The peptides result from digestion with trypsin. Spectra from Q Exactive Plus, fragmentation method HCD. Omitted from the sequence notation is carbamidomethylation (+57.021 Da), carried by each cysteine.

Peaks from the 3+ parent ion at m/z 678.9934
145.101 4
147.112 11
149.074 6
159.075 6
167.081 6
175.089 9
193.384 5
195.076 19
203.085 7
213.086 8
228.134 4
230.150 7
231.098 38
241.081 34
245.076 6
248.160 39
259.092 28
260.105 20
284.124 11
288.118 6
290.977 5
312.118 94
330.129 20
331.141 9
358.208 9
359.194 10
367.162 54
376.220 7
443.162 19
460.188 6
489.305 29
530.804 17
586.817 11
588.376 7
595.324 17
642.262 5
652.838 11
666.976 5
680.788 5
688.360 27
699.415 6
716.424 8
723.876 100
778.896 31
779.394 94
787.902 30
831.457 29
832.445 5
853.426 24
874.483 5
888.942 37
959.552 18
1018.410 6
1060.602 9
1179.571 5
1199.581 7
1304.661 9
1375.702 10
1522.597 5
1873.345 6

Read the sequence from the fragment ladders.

For the precursor at m/z 678.9934 in charge state 3+, the neutral mass is 2033.958 Da.

y ions: C-terminus first, starting mass water plus a proton (19.018):
y1 147.112: +128.094 = K
y2 248.160: +101.048 = T
y3 376.220: +128.060 = Q
y4 489.305: +113.085 = L/I
y5 588.376: +99.071 = V
y6 716.424: +128.048 = Q
y7 831.457: +115.033 = D
y8 959.552: +128.095 = K
y9 1060.602: +101.050 = T
y11 1304.661: +244.059 = tentatively D + E, order unknown
y12 1375.702: +71.041 = A
Intact peptide (MH+) less the final y ion: 659.26 = a gap, not read here

b-ion ladder, read starting at the N-terminus, from a single proton (1.007):
b2 259.092: +258.085 = a mass that would fit E + E
b3 330.129: +71.037 = A

Joining the ladders at b 330.129 and y 1375.702: 330.14 = a gap, not read here

Together the steps give <gap 258.085>A<gap 330.14>A<gap 244.059>TKDQVLQTK, with each open stretch written as its mass. L = Leu or Ile.

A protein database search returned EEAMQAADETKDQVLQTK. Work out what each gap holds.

258.085 = EE (calculated 258.085)
330.14 = MQA (calculated 330.136)
244.059 = DE (calculated 244.070)
The whole peptide comes to 2033.958 Da, against 2033.958 measured.

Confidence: 0.99
What each peak is:
y1 147.112
internal-AM-CO 175.089
internal-AM 203.085
internal-QV 228.134
y2-H2O 230.150
a2 231.098
b2-H2O 241.081
internal-DE 245.076
y2 248.160
b2 259.092
internal-MQ 260.105
b3-H2O 312.118
b3 330.129
internal-AMQ 331.141
y3-H2O 358.208
y3-NH3 359.194
y3 376.220
b4-H2O 443.162
internal-EAMQ 460.188
y4 489.305
y9^2+ 530.804
y10-NH3^2+ 586.817
y5 588.376
y10^2+ 595.324
b6-H2O 642.262
y11^2+ 652.838
y12^2+ 688.360
y6 716.424
y13^2+ 723.876
y14-H2O^2+ 778.896
y14-NH3^2+ 779.394
y14^2+ 787.902
y7 831.457
y15^2+ 853.426
y16^2+ 888.942
y8 959.552
y9 1060.602
y11 1304.661
y12 1375.702